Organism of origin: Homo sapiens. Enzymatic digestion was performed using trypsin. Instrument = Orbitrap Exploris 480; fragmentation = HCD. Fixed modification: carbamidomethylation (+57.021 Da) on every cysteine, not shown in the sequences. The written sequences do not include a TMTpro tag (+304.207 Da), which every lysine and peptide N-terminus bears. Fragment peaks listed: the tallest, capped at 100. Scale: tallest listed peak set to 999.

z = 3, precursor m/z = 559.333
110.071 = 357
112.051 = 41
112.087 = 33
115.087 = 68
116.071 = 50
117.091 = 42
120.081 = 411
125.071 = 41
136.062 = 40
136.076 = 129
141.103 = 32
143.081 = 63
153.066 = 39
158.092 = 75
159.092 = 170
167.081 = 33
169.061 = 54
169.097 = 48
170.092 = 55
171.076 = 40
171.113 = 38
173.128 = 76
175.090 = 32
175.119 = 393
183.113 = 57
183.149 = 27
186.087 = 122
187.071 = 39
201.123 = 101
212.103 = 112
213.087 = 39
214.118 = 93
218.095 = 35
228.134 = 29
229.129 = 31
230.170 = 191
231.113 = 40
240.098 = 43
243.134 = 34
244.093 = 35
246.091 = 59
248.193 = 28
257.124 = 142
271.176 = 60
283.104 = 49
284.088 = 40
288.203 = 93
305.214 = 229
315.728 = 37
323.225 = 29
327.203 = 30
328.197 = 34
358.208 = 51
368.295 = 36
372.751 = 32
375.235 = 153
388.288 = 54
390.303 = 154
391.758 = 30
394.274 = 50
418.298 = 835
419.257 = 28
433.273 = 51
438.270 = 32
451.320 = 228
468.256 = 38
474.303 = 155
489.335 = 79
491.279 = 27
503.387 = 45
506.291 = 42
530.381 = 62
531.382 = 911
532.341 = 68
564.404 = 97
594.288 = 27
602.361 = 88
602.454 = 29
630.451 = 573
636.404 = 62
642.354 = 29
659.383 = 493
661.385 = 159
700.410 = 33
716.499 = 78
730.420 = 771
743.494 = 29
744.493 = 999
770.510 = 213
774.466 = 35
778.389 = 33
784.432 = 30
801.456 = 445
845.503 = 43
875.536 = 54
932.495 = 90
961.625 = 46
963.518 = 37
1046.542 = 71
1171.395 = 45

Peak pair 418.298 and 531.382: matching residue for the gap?
gap=113.084; residue=leucine or isoleucine (L/I); residue mass=113.084

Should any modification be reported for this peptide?
Modifications to report: none.

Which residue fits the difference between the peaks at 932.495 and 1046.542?
The gap comes to 114.047. The residue that fits is asparagine (N), residue mass 114.043.

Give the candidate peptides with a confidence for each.
ILVNMAAGQVSIR
Estimated confidence: 99%

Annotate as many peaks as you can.
y_1 = 175.119, y_2 = 288.203, y_3 = 375.235, y_4 = 474.303, y_5 = 602.361, y_6 = 659.383, y_7 = 730.420, y_8 = 801.456, y_9 = 932.495, y_10 = 1046.542, b_1 = 418.298, b_2 = 531.382, b_3 = 630.451, b_4 = 744.493, b_5 = 875.536, y_1-NH3 = 158.092, y_2-NH3 = 271.176, y_3-NH3 = 358.208, y_6-NH3 = 642.354, y_8-NH3 = 784.432, a_1 = 390.303, a_2 = 503.387, a_3 = 602.454, a_4 = 716.499, int(AA-CO) = 115.087, int(AA) = 143.081, int(SI-CO) = 173.128, int(SI-H2O) = 183.113, int(GQ) = 186.087, int(SI) = 201.123, int(VN) = 214.118, int(NM-CO) = 218.095, int(QV) = 228.134, int(NM) = 246.091, int(AGQ) = 257.124, int(LVN) = 327.203, imm(R-NH3) = 112.087, whole tag = 305.214